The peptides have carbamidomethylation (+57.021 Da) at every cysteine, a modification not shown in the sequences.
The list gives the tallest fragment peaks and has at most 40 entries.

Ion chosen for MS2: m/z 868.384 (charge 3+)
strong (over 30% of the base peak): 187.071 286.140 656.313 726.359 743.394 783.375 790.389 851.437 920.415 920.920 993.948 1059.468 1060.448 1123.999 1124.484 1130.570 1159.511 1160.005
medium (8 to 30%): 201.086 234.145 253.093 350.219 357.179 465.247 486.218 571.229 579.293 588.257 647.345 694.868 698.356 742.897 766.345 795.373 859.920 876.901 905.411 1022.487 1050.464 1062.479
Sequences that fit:
1. GEVAEMFSYEESNPKDPATGTESK - very strong
Modifications: none | Elemental formula: C110H167N27O44S | Monoisotopic mass: 2602.1381 Da | Explained intensity: 51% | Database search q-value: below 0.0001 | Protein match: Minor histocompatibility antigen H13 (I79_008888, G3HEA9) | Protein's organism: Cricetulus griseus | Order taken from the database: G1-E2, E10-N13, P14-K15, P17-E22, S23-K24
Ion assignments: 1160.005 -> y21^2 13C; 993.948 -> y18^2; 790.389 -> y8; 920.920 -> y17^2 13C; 187.071 -> b2; 286.140 -> b3; 1059.468 -> y19^2; 920.415 -> y17^2; 1123.999 -> y20^2; 1159.511 -> y21^2; 1130.570 -> y11; 876.901 -> y16^2; 795.373 -> y15^2; 1050.464 -> y19-H2O^2; 234.145 -> y2; 357.179 -> b4; 201.086 -> internal AE; 905.411 -> y9; 486.218 -> b5

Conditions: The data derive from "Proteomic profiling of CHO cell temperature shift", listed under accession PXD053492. Species sampled: Cricetulus griseus. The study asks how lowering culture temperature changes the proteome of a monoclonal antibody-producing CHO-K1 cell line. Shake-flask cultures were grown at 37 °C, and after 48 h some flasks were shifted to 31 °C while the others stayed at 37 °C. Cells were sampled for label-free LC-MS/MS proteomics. Experimental condition: strain: CHO-K1 (monoclonal antibody producing); material: cells; medium: SFM-II; treatment: temperature shift to 31 °C. The digesting enzyme was trypsin. Note that the data were acquired on Orbitrap Eclipse with HCD fragmentation.